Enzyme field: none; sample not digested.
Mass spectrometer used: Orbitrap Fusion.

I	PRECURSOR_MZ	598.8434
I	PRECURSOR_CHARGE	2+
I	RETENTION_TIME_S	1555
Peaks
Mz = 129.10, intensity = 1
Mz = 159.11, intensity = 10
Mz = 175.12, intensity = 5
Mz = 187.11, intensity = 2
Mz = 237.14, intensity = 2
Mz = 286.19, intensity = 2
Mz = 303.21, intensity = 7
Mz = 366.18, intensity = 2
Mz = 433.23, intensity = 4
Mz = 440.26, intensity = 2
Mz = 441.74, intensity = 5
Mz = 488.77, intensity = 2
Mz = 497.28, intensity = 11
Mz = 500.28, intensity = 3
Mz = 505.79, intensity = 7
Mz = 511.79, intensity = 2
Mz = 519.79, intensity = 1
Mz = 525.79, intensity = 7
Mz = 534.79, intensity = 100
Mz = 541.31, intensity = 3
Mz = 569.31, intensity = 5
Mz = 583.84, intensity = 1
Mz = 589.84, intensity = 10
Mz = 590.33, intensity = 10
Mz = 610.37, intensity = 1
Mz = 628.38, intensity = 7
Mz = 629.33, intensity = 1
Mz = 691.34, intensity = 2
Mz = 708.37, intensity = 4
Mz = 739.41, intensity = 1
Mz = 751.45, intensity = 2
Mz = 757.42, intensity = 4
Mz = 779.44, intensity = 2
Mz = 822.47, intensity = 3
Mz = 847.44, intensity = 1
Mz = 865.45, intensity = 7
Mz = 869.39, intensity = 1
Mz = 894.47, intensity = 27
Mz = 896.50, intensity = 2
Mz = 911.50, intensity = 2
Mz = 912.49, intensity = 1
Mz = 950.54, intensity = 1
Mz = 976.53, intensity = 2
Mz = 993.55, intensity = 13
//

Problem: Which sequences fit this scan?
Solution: SVPREPIDRK (99%)

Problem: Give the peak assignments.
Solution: b8 894.47; y8-17 993.55; y8-17^2 497.28; p-18^2 589.84; a2 159.11; p-17^2 590.33; y2 303.21; y5 628.38; y8^2 505.79; b9^2 525.79; b5 569.31; internal-PREPID 708.37; y6 757.42; a5 541.31; b7 779.44; a7 751.45; b4 440.26; y2-17 286.19; b2 187.11; y7-17 896.50; y6-18 739.41; y1-18 129.10; y5-18 610.37